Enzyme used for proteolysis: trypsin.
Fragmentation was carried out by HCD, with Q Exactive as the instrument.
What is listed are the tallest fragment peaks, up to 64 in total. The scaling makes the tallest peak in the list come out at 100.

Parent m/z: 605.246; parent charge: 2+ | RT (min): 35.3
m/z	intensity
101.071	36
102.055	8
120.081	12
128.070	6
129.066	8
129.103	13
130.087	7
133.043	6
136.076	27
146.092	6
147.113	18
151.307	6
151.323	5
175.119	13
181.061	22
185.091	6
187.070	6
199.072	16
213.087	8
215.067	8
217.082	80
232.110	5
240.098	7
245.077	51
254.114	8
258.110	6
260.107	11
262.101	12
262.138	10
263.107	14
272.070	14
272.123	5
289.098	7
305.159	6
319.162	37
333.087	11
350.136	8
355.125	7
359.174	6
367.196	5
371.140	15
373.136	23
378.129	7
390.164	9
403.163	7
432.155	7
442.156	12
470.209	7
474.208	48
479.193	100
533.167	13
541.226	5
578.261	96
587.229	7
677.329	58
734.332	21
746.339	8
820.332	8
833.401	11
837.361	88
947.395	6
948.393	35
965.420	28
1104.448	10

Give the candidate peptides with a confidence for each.
DEQC(+57.02)VVC(+57.02)GDK
Conf.: very strong, 99%

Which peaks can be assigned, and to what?
y4 = 479.193, y5 = 578.261, y7 = 837.361, a2 = 217.082, y6 = 677.329, b2 = 245.077, y8-H2O^2 = 474.208, y3 = 319.162, Imm-Q = 101.071, y8-NH3 = 948.393, y8 = 965.420, b3 = 373.136, y1 = 147.113, y1-H2O = 129.103, b4 = 533.167, int. C(+57.02)V = 260.107, int. C(+57.02)GD = 333.087, y2 = 262.138, Imm-E = 102.055, y7-NH3 = 820.332, b3-H2O = 355.125, int. VC(+57.02)GD = 432.155, y1-NH3 = 130.087, int. EQ-H2O = 240.098, int. QC(+57.02) = 289.098, Imm-C(cam) = 133.043, int. EQ = 258.110, int. C(+57.02)VV = 359.174, int. C(+57.02)V-CO = 232.110

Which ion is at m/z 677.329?
The m/z 677.329 peak is y6, meaning the last 6 residues (VVCGDK), charge 1+.

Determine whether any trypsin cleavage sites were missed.
None present.

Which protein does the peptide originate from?
Thyroid hormone receptor alpha (THRA, P04625, Gallus gallus), residues 48 to 57; the same sequence is also encoded elsewhere (other genes: 7).

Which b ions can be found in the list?
b2, b3 and b4.